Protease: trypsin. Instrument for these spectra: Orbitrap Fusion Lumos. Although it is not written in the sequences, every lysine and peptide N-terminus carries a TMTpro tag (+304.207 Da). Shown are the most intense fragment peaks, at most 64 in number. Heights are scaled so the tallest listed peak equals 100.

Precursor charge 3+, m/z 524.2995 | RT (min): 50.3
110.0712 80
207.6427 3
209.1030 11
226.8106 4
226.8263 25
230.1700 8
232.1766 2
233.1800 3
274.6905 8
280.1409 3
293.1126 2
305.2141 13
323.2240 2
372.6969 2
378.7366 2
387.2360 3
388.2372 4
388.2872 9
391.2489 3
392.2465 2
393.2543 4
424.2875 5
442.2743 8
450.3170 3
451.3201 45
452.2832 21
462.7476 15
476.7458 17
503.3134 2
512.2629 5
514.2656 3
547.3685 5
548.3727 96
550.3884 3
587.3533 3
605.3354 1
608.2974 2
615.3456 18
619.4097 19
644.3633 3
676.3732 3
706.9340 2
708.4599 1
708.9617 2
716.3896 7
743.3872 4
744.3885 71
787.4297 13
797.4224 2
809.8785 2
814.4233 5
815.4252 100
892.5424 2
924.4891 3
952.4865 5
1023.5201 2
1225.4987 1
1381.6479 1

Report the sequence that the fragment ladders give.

Precursor neutral mass is 1569.877 Da (m/z 524.2995, charge state 3+).

The y ladder begins at 19.018 (water plus a proton) and is read from the C-terminus:
y1 451.3201: +432.3023 = K(+304.21)
y2 548.3727: +97.0526 = P
y3 619.4097: +71.0370 = A
From the last y ion up to MH+: 951.47 = an unassigned stretch

With a proton (1.007) as the starting point, the b ladder from the N-terminus reads:
b1 452.2832: +451.2759 = F with the terminal +304.21
b2 615.3456: +163.0624 = Y
b3 744.3885: +129.0429 = E
b4 815.4252: +71.0367 = A
b5 952.4865: +137.0613 = H
b6 1023.5201: +71.0336 = A
Mass difference, last b ion to MH+ minus H2O: 529.35 = maybe K(+304.21) + P; order not shown

The peptide assignment is FYEAHAPK, for which the calculated mass is 1569.880 Da.

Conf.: 99%
Fragment matches:
451.3201 → y1+
548.3727 → y2+
274.6905 → y2++
619.4097 → y3+
378.7366 → y4++
452.2832 → b1+
615.3456 → b2+
744.3885 → b3+
815.4252 → b4+
952.4865 → b5+
476.7458 → b5++
1023.5201 → b6+
512.2629 → b6++
797.4224 → b4-H2O+
424.2875 → a1+
587.3533 → a2+
716.3896 → a3+
787.4297 → a4+
924.4891 → a5+
209.1030 → int AH
280.1409 → int AHA
293.1126 → int YE
110.0712 → immonium H
305.2141 → tag ion